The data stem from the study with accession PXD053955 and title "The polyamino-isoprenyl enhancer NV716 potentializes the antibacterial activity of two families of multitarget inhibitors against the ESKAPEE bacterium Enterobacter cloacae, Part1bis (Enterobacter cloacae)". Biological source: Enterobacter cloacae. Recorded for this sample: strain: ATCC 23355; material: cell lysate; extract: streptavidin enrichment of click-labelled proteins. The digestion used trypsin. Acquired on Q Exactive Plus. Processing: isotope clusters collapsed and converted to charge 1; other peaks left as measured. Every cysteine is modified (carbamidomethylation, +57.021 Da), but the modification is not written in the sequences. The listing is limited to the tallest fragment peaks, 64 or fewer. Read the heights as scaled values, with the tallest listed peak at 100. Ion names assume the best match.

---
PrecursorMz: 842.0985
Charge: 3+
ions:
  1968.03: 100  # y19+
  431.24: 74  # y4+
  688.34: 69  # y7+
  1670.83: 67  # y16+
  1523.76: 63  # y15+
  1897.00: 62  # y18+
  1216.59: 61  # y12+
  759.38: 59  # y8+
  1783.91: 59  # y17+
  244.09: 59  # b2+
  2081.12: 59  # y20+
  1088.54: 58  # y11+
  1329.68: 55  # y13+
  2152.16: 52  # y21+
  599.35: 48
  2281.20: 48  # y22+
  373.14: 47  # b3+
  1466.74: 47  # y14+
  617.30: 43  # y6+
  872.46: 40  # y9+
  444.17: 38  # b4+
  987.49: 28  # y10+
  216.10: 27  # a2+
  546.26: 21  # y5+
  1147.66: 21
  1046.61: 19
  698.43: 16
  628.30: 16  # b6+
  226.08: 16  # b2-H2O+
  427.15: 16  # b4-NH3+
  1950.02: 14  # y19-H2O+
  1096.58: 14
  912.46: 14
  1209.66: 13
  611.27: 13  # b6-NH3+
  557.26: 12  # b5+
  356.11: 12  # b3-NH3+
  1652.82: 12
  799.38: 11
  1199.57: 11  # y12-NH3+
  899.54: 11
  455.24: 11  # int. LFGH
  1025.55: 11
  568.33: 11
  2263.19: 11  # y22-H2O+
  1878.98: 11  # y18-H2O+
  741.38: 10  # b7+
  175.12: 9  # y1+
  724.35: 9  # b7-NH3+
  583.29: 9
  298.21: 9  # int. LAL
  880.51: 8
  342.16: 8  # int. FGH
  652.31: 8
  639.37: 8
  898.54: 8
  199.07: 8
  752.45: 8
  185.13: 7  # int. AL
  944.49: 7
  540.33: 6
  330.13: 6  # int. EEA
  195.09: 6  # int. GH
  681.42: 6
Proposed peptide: NEEALALLFGHLQTDLAAADGQAR
How sure: 99%
Mods: none
Formula: C109H174N32O37
Calculated mass: 2523.2718 Da
Intensity explained: 84%
Bonds covered: 20 of 23
Precursor neutral mass: 2523.274 Da